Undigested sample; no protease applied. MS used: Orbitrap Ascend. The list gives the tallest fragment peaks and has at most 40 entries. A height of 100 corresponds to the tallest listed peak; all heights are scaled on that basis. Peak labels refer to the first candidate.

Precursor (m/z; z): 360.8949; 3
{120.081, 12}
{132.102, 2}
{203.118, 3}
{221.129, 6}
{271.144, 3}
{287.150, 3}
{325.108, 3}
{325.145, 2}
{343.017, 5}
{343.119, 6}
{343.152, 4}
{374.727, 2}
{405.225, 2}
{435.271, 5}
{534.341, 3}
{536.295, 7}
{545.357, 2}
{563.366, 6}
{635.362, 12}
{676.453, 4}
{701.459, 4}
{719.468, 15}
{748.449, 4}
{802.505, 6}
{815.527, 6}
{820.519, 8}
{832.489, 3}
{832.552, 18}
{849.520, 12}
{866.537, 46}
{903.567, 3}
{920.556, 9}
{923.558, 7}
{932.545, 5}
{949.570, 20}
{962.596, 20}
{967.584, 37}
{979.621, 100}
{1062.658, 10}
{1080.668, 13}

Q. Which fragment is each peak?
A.
y7 979.62
b7 949.57
y7-NH3 962.60
y6 832.55
precursor 1080.67
imm F 120.08
y4 563.37
y6-NH3 815.53
a2 221.13
b6 802.51
b7-NH3 932.55
y3 435.27
y5 676.45
b3++ 203.12
y4-H2O 545.36
y1 132.10
b3 405.23

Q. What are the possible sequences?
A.
* TFRIKRFL - high, 98%

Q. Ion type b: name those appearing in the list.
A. b3, b6 and b7.

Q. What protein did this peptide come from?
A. Large ribosomal subunit protein eL39 (RPL39, P62891), residues 6 to 13.

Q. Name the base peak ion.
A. The ion observed at m/z 979.621 is y7. It represents the last 7 residues (FRIKRFL), charge 1+.

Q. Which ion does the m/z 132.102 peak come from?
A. The ion observed at m/z 132.102 is y1. It represents the last residue (L), charge 1+.